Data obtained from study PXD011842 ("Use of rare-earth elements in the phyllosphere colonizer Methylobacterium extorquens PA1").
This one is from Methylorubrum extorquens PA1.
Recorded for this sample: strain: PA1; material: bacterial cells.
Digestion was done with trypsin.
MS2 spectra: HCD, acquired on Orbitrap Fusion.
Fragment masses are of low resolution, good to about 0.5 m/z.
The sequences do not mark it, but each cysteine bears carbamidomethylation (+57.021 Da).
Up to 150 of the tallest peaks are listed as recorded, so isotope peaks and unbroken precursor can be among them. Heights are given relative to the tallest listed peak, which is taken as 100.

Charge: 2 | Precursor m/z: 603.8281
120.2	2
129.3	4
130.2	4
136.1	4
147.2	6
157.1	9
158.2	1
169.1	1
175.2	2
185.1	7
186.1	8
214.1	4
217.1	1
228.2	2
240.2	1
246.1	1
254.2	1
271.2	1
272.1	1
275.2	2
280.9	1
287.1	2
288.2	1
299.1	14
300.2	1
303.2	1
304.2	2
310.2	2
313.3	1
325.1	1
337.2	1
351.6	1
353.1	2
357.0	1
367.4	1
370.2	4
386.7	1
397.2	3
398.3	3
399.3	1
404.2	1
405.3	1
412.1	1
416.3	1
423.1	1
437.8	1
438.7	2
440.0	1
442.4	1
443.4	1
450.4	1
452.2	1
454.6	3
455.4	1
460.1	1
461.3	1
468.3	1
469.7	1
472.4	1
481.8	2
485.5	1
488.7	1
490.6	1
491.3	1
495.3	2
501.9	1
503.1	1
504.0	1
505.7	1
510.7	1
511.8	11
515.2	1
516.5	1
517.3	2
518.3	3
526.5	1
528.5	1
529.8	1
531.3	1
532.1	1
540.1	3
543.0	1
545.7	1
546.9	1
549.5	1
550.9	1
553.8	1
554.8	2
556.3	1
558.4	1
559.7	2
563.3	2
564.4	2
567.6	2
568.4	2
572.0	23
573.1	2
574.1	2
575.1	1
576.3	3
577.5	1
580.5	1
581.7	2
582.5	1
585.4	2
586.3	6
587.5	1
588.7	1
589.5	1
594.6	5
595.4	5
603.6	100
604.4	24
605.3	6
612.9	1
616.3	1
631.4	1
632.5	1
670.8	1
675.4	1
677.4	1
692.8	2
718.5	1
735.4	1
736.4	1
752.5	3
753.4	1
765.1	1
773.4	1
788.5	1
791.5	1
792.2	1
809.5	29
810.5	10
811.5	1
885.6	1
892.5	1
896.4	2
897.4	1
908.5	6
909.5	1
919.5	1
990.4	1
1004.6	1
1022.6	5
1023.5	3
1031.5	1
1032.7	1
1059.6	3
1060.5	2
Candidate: ALNVGFSGGEKK
Confidence: secure
Next best: none found
Calculated monoisotopic mass: 1205.6404 Da; Matched intensity: 27%; Backbone bonds with an ion: 10 of 11; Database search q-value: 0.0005; Protein: Fe-S cluster assembly ATPase SufC (sufC, A0A1S1P444); Precursor neutral mass: 1205.642 Da; Residues whose order the peaks leave open: F6-S7
Explained peaks: 120.2 imm. F; 147.2 y1; 157.1 a2; 185.1 b2; 271.2 a3; 275.2 y2; 299.1 b3; 370.2 a4; 398.3 b4; 399.3 b4 iso1; 404.2 y3; 461.3 y4; 511.8 y10^2; 518.3 y5; 568.4 y11^2; 585.4 b6-17; 735.4 y7-17; 752.5 y7; 753.4 y7 iso1; 791.5 y8-18; 809.5 y8; 810.5 y8 iso1; 908.5 y9; 909.5 y9 iso1; 1022.6 y10; 1023.5 y10 iso1